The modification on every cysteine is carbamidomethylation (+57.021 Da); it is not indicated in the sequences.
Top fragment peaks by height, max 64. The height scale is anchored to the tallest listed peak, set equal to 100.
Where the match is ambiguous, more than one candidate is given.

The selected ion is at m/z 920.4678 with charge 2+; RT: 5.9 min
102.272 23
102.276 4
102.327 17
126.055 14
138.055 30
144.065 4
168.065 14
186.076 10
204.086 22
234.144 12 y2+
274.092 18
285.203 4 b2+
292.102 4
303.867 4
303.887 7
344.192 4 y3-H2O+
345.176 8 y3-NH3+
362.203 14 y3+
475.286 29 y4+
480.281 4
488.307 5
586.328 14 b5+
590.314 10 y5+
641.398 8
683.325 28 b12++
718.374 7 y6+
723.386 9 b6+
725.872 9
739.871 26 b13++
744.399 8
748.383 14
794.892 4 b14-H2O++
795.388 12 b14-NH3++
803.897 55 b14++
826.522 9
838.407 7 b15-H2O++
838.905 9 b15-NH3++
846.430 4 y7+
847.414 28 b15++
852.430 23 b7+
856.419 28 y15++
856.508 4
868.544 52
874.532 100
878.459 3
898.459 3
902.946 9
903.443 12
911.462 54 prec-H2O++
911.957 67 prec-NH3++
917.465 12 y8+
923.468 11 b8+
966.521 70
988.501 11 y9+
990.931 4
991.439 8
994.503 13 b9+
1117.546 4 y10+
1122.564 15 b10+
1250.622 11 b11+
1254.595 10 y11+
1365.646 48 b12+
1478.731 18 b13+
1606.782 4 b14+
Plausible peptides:
1. KRTAEHEAAQQDLQSK 99%
Chemical formula: C75H126N26O28
Theoretical neutral mass: 1838.9235 Da
Error: -1.3 ppm
Explained intensity: 55%
Cleavages seen: 13 of 15
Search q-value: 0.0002
Protein: Kinectin (KTN1, Q86UP2)
Organism: Homo sapiens
Precursor neutral mass: 1838.921 Da
Stretches of unproven order: T3-E5

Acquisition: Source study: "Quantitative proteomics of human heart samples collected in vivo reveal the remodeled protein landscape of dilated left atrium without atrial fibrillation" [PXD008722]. Biological source: Homo sapiens. Proteolysis: trypsin. Which instrument and fragmentation? Q Exactive and HCD.